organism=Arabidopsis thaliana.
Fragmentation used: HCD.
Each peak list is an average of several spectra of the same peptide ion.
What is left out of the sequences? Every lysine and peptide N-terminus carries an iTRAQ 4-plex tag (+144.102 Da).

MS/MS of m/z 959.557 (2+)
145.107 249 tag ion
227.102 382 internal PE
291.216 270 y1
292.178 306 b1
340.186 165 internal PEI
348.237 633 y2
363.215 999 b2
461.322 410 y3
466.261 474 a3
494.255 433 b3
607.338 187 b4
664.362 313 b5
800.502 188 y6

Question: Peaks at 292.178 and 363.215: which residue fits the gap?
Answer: That is a gap of 71.037, so it matches alanine (A) (residue mass 71.037).

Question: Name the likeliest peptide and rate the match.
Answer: FAMLGAAGAIAPEILGK
Confidence: very high, 99%

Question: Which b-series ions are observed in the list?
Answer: b1, b2, b3, b4 and b5.

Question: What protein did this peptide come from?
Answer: Photosystem I chlorophyll a/b-binding protein 3-1, chloroplastic (LHCA3, Q9SY97), residues 106 to 122.

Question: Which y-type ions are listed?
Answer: y1, y2, y3 and y6.